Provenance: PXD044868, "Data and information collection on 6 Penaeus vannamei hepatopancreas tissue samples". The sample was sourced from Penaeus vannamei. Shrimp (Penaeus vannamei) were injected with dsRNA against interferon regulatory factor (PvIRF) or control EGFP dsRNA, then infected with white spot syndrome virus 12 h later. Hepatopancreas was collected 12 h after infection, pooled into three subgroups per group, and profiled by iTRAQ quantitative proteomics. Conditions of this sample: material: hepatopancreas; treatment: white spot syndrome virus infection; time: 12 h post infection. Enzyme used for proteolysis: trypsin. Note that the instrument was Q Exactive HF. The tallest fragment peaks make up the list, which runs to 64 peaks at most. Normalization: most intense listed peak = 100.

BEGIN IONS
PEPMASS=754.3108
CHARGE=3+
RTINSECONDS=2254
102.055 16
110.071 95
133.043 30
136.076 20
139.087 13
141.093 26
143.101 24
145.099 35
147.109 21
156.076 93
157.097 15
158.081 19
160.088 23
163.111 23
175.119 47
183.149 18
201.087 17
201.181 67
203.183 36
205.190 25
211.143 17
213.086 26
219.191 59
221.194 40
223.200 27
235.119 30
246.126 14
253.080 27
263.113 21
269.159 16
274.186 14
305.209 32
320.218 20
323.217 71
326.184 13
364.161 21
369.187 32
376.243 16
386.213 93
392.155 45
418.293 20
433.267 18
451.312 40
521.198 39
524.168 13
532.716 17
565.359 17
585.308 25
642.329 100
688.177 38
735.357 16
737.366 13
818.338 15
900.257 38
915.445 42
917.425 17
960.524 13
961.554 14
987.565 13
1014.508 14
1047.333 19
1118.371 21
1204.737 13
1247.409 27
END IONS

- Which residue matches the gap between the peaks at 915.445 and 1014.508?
  The step is 99.063; valine (V) has residue mass 99.068 and matches it.

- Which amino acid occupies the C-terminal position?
  That is arginine (R).

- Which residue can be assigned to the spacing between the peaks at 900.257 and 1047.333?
  The match is phenylalanine (F): gap 147.076, residue mass 147.068.

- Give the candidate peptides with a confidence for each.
  HDDC[+57.0215]C[+57.0215]PDFAEVC[+57.0215]LGAQPGGR
Posterior probability: 0.99
Alternative assignments: none in contention

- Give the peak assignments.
  102.055: imm E
110.071: imm H
133.043: imm C(cam)
175.119: y_1
369.187: y_4-NH3
386.213: y_4
524.168: b_8 2+
585.308: y_6
642.329: y_7
688.177: b_5
900.257: b_7
915.445: y_9
1014.508: y_10
1047.333: b_8
1118.371: b_9
1247.409: b_10

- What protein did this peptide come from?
  SMB domain-containing protein (C7M84_007114, A0A3R7STI2), residues 112 to 131.

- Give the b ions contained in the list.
  b5, b7, b8, b9 and b10.

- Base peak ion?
  At m/z 642.329: y_7, corresponding to the last 7 residues (GAQPGGR), charge 1+.

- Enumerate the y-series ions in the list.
  y1, y4, y6, y7, y9 and y10.